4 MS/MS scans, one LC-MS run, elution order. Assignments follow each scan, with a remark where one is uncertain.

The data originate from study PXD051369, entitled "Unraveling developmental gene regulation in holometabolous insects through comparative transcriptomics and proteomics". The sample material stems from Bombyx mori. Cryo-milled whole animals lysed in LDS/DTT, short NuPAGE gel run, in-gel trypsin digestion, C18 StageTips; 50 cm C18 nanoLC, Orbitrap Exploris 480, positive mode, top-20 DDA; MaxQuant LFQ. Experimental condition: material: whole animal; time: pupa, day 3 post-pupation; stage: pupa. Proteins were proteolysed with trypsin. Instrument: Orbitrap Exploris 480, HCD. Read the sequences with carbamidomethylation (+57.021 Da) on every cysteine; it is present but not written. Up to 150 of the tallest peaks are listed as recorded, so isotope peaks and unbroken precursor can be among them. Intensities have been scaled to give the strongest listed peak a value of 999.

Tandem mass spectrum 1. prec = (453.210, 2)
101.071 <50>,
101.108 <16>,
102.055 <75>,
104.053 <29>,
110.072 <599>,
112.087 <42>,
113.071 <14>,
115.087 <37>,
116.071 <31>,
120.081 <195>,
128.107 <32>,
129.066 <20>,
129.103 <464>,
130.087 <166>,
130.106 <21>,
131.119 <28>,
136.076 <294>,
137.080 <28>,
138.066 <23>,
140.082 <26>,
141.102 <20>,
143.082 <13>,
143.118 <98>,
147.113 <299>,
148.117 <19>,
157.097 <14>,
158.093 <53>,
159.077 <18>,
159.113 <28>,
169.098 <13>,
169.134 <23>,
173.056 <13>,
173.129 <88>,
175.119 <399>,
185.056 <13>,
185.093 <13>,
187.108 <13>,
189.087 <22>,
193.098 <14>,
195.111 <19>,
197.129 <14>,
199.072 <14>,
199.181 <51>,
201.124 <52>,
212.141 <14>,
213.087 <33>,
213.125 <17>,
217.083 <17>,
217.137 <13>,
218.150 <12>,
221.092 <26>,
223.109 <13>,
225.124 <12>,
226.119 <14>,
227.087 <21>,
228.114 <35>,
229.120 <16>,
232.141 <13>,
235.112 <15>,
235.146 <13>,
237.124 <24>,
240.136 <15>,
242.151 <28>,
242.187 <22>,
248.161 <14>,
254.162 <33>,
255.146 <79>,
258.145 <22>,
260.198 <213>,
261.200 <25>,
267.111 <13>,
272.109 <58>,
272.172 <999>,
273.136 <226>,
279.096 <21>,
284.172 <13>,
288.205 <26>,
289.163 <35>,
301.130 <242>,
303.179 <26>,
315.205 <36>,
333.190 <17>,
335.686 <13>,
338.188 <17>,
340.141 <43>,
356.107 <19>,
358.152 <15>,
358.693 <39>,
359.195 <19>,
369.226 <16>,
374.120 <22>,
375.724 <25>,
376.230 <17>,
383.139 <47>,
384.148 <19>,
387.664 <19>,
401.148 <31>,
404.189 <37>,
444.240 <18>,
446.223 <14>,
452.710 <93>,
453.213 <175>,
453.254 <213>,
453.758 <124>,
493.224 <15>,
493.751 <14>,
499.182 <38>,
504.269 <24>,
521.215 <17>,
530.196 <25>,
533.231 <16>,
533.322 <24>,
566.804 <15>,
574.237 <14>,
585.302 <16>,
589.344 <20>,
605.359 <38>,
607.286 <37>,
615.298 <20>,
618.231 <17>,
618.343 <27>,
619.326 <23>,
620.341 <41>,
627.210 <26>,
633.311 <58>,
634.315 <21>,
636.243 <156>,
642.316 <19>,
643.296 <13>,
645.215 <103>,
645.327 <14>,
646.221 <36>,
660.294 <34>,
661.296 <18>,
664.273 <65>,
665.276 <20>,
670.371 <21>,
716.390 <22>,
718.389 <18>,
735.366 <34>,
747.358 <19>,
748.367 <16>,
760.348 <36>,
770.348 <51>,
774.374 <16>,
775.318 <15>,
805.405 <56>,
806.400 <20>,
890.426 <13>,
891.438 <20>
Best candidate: IQMEN[Deamidated]GGR (confidence 40%); alternatively something else (confidence 60%)
Measured neutral mass: 904.405 Da
Interpreted peaks: 175.119 is y1, 232.141 is y2, 289.163 is y3, 404.189 is y4, 533.231 is y5, 664.273 is y6, 242.151 is b2, 158.093 is y1-NH3, 387.664 is y7-H2O^2, 225.124 is b2-NH3, 453.213 is prec^2, 101.071 is imm Q, 102.055 is imm E, 104.053 is imm M, 112.087 is imm R-NH3, 665.276 is y6 M+1

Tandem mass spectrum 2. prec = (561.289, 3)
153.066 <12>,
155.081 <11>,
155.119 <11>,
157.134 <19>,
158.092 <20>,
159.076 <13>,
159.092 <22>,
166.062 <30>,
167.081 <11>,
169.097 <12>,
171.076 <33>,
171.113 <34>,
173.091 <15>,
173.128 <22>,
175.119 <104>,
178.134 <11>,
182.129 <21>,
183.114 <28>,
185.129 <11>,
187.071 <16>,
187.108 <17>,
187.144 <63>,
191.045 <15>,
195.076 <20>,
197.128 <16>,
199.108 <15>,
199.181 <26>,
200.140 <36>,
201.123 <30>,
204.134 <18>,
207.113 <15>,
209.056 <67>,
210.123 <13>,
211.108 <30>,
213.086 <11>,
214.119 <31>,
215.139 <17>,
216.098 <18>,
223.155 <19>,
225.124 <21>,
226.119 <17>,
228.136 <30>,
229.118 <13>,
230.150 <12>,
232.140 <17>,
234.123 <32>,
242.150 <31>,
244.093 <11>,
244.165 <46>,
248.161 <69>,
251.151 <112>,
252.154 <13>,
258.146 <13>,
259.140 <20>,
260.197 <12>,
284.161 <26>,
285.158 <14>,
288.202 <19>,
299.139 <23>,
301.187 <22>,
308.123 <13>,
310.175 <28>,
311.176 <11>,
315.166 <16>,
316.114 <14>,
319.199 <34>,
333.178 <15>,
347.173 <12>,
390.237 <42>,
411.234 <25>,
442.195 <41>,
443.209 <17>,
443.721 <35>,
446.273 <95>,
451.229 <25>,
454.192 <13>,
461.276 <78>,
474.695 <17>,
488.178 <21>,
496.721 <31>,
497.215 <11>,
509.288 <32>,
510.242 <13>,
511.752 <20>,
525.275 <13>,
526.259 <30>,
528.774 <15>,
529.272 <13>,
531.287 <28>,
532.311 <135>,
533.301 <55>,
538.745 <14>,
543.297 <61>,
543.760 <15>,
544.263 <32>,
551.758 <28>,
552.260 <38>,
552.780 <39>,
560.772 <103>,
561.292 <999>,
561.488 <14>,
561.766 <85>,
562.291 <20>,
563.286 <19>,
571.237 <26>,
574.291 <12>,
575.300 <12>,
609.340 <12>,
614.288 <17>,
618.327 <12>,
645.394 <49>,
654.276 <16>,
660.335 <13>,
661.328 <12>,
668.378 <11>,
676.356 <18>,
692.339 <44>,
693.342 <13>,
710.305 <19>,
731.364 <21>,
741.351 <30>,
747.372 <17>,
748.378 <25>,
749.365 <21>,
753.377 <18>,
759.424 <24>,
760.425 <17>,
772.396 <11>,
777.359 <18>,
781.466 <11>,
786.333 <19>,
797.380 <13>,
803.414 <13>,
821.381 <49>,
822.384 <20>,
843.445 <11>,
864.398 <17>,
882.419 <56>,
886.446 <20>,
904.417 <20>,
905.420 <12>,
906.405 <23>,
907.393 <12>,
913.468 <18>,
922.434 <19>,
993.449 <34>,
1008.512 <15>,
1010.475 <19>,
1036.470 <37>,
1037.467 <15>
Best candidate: LHPTGGEETNLAAAATK selected as M+1 (confidence 99%)
Chemical formula: C71H117N21O26; Bond coverage: 10 of 16; Measured neutral mass: 1680.845 Da (M+1 peak)
Interpreted peaks: 248.161 is y2, 319.199 is y3, 390.237 is y4, 461.276 is y5, 532.311 is y6, 645.394 is y7, 251.151 is b2, 692.339 is b7, 821.381 is b8, 922.434 is b9, 1036.470 is b10, 230.150 is y2-H2O, 301.187 is y3-H2O, 187.108 is y4-NH3^2, 258.146 is y6-NH3^2, 904.417 is b9-H2O, 223.155 is a2, 214.119 is internal AAA, 216.098 is internal TGG, 244.093 is internal GGE, 285.158 is internal AAAA, 315.166 is internal AAAT, 316.114 is internal GEE, 442.195 is internal PTGGE, 571.237 is internal PTGGEE, 252.154 is b2 M+1, 693.342 is b7 M+1, 822.384 is b8 M+1, 905.420 is b9-H2O M+1, 1037.467 is b10 M+1

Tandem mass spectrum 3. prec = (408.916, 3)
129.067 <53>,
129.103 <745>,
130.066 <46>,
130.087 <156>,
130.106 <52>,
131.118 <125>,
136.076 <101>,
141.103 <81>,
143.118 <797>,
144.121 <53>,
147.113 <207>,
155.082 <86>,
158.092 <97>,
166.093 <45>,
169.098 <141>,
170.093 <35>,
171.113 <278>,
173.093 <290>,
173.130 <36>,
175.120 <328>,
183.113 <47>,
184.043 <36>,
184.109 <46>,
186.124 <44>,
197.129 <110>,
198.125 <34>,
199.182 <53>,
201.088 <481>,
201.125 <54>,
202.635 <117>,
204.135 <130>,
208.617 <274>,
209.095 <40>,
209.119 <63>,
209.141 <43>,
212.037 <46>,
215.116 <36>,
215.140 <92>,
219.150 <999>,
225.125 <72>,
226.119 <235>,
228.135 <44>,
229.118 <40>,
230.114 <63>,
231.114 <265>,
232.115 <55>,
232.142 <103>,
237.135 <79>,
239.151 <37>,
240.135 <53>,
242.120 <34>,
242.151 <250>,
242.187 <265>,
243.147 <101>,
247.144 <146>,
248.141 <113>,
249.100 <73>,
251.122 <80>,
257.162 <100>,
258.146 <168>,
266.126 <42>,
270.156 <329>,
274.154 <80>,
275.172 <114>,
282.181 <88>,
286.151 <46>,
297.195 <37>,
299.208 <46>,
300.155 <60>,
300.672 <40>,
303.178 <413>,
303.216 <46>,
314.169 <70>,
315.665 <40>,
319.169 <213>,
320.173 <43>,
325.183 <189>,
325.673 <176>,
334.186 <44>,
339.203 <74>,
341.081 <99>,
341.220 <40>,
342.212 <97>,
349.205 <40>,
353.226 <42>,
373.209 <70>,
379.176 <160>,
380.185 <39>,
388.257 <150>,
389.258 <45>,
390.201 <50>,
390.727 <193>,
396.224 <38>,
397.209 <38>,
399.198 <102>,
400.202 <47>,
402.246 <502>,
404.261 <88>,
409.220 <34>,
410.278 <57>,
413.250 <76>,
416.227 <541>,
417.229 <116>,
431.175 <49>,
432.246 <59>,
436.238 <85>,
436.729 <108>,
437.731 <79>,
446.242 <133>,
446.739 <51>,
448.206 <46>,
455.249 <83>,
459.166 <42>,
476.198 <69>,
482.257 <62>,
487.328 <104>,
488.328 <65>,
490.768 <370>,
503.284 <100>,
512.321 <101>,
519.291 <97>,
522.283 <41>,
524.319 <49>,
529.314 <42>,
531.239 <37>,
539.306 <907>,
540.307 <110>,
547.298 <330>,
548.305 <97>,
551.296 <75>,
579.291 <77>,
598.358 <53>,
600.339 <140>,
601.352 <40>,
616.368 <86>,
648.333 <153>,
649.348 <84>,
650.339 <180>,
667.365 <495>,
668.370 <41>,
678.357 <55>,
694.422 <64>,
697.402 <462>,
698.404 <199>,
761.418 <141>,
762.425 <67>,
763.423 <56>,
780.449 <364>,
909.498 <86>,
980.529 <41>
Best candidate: GILNKPALPGSR selected as M+2 (confidence 99%)
Chemical formula: C54H95N17O15; Bond coverage: 8 of 11; Measured neutral mass: 1223.726 Da (M+2 peak)
Interpreted peaks: 175.120 is y1, 319.169 is y3, 416.227 is y4, 208.617 is y4^2, 529.314 is y5, 600.339 is y6, 300.672 is y6^2, 697.402 is y7, 349.205 is y7^2, 413.250 is y8^2, 171.113 is b2, 694.422 is b7, 404.261 is b8^2, 158.092 is y1-NH3, 399.198 is y4-NH3, 339.203 is b7-NH3^2, 143.118 is a2, 402.246 is prec-H2O^3, 282.181 is internal PAL, 297.195 is internal KPA, 341.220 is internal ILN, 410.278 is internal KPAL, 144.121 is a2 M+1, 209.119 is y4^2 M+1, 320.173 is y3 M+1, 400.202 is y4-NH3 M+1, 417.229 is y4 M+1, 698.404 is y7 M+1

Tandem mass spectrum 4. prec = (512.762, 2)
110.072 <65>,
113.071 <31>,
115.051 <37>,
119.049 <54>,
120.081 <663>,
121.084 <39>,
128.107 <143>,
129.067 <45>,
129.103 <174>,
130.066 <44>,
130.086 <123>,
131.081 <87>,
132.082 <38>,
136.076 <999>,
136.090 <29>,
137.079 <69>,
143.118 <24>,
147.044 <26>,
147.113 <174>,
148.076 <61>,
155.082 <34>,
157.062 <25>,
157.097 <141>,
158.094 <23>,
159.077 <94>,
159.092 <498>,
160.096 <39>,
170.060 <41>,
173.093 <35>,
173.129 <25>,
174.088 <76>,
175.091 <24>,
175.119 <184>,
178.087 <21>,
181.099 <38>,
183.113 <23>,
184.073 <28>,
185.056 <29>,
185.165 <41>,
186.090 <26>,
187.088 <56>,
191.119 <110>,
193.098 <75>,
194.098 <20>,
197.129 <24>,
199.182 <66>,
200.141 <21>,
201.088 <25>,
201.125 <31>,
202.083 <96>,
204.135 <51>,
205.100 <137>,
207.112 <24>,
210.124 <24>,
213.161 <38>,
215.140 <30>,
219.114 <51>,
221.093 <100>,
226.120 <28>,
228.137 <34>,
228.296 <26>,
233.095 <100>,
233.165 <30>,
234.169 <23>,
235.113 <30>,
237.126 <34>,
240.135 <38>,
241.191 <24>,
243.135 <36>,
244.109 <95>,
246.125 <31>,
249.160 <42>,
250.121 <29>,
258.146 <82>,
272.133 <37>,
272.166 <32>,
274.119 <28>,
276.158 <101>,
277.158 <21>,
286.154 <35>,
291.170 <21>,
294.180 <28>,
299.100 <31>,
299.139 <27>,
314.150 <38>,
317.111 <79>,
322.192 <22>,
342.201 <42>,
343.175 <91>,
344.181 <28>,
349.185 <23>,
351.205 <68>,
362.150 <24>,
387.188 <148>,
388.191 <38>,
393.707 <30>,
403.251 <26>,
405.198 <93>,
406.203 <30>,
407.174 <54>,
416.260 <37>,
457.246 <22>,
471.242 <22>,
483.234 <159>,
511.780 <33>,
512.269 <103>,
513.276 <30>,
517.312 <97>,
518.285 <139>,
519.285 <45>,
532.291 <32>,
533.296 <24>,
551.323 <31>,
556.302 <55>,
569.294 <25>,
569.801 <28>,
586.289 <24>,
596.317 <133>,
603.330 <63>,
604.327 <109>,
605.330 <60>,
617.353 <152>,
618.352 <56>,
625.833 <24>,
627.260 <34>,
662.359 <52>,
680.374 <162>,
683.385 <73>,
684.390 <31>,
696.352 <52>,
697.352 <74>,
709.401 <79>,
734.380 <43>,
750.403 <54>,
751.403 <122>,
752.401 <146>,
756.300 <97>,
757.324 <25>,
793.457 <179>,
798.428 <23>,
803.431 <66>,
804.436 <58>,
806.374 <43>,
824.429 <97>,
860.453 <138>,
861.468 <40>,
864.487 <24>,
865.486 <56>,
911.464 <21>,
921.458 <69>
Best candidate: YGWVIEEK selected as M+1 (confidence 99%)
Chemical formula: C49H70N10O14; Bond coverage: 7 of 7; Measured neutral mass: 1023.509 Da (M+1 peak)
Interpreted peaks: 147.113 is y1, 276.158 is y2, 405.198 is y3, 518.285 is y4, 617.353 is y5, 803.431 is y6, 860.453 is y7, 221.093 is b2, 407.174 is b3, 129.103 is y1-H2O, 130.086 is y1-NH3, 258.146 is y2-H2O, 387.188 is y3-H2O, 393.707 is y6-NH3^2, 193.098 is a2, 342.201 is internal VIE, 136.076 is imm Y, 159.092 is imm W, 137.079 is imm Y M+1, 160.096 is imm W M+1, 388.191 is y3-H2O M+1, 406.203 is y3 M+1, 519.285 is y4 M+1, 618.352 is y5 M+1, 804.436 is y6 M+1